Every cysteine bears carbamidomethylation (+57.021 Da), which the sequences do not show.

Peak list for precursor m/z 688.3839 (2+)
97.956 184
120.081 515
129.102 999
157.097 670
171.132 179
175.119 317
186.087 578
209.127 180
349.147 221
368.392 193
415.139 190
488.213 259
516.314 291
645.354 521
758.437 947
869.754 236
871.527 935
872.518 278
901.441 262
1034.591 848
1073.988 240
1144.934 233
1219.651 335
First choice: GVGQYLIEEVIR (confident, 99%)
PTMs: none; Elemental formula: C62H102N16O19; Monoisotopic mass: 1374.7507 Da; Mass error: +1.8 ppm; Explained intensity: 72%; Cleavages seen: 7 of 11; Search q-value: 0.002; Measured neutral mass: 1374.753 Da; Stretches of unproven order: G1-V2, G3-Q4, E9-I11
Interpreted peaks:
* 129.102 = a2
* 157.097 = b2
* 175.119 = y1
* 186.087 = int(GQ)
* 349.147 = int(GQY)
* 488.213 = b5-NH3
* 516.314 = y4
* 645.354 = y5
* 758.437 = y6
* 871.527 = y7
* 1034.591 = y8
* 1219.651 = y10

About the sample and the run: Protein digestion was performed with trypsin. Data were collected with HCD fragmentation on Q Exactive.